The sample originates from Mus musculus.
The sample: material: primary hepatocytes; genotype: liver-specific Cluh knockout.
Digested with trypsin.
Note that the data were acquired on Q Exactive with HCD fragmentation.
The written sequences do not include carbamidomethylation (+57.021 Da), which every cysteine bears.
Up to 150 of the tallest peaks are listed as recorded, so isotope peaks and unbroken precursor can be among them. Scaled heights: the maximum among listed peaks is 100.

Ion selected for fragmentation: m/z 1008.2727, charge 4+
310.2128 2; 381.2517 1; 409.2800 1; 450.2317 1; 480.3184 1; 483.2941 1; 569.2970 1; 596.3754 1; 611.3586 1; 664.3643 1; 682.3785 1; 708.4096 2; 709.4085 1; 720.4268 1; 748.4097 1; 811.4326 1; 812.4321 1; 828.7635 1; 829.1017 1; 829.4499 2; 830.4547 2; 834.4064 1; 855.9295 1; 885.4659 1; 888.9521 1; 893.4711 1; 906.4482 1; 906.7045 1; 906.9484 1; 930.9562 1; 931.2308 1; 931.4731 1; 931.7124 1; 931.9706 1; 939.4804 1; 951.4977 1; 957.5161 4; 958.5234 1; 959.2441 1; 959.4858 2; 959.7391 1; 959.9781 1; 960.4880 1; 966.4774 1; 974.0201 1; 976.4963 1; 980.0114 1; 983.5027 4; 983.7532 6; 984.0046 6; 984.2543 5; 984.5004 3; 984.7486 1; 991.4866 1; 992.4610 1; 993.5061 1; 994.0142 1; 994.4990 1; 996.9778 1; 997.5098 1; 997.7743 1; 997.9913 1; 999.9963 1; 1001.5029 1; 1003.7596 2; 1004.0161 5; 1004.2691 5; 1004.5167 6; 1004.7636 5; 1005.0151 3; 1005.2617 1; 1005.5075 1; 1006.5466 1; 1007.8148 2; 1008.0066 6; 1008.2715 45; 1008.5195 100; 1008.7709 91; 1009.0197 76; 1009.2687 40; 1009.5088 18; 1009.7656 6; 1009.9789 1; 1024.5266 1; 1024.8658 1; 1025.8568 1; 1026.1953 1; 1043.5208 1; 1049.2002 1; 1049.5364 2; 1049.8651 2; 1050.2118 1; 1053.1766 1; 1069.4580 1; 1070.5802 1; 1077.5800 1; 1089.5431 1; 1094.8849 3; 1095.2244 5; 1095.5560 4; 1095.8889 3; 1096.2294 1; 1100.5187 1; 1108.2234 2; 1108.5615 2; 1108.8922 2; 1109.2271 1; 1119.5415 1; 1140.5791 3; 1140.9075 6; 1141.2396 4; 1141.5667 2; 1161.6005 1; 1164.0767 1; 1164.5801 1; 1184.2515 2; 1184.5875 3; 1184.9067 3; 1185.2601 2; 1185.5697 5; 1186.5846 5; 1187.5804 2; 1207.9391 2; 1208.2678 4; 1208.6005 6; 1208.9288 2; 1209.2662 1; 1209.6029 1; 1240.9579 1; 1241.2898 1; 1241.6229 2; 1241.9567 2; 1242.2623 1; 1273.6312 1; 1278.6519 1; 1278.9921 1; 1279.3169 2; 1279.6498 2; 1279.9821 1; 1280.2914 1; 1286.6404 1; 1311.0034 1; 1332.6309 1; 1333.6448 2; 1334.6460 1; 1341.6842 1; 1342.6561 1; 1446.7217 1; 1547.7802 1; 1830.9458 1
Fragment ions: 708.41 [y6+]; 1164.08 [y20++]; 1049.20 [y27+++]; 1094.88 [y28+++]; 1140.58 [y29+++]; 1184.25 [y30+++]; 1207.94 [y31+++]; 1240.96 [y32+++]; 1278.65 [y33+++]; 959.24 [y33++++]; 1311.00 [y34+++]; 983.50 [y34++++]; 310.21 [b3+]; 409.28 [b4+]; 480.32 [b5+]; 611.36 [b6+]; 748.41 [b7+]; 885.47 [b8+]; 1547.78 [b14+]; 1108.22 [b29+++]; 993.51 [b18-NH3++]; 1341.68 [b24-H2O++]; 720.43 [a7+]; 1003.76 [precursor-H2O++++]; 1004.02 [precursor-NH3++++]; 1008.27 [precursor++++]; 381.25 [internal PLVA]; 709.41 [y6+ isotope]; 983.75 [y34++++ isotope]; 984.00 [y34++++ 2nd isotope]; 984.25 [y34++++ 3rd isotope]; 994.01 [b18-NH3++ isotope]; 1004.27 [precursor-NH3++++ isotope]; 1004.52 [precursor-NH3++++ 2nd isotope]; 1004.76 [precursor-NH3++++ 3rd isotope]; 1008.52 [precursor++++ isotope]; 1008.77 [precursor++++ 2nd isotope]; 1009.02 [precursor++++ 3rd isotope]; 1049.54 [y27+++ isotope]; 1049.87 [y27+++ 2nd isotope]; 1095.22 [y28+++ isotope]; 1095.56 [y28+++ 2nd isotope]; 1095.89 [y28+++ 3rd isotope]; 1108.56 [b29+++ isotope]; 1108.89 [b29+++ 2nd isotope]; 1109.23 [b29+++ 3rd isotope]; 1140.91 [y29+++ isotope]; 1141.24 [y29+++ 2nd isotope]; 1141.57 [y29+++ 3rd isotope]; 1164.58 [y20++ isotope]; 1184.59 [y30+++ isotope]; 1208.27 [y31+++ isotope]; 1208.60 [y31+++ 2nd isotope]; 1208.93 [y31+++ 3rd isotope]; 1241.29 [y32+++ isotope]; 1241.62 [y32+++ 2nd isotope]; 1241.96 [y32+++ 3rd isotope]; 1278.99 [y33+++ isotope]; 1279.32 [y33+++ 2nd isotope]; 1279.65 [y33+++ 3rd isotope]
First choice: VPLVAMHHAYVVTERIEGIQNMPNVRDHDASVYLR
How sure: 90%
Molecular formula: C177H281N53O51S2
Calculated mass: 4029.0465 Da
Precursor mass error: +3.8 ppm
Share of listed intensity explained: 74%
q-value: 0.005
Protein: Sarcosine dehydrogenase, mitochondrial (Sardh, Q99LB7)
Location: 287-321
Neutral mass: 4029.062 Da
Residues whose order the peaks leave open: A9-E14, I16-D29, A30-R35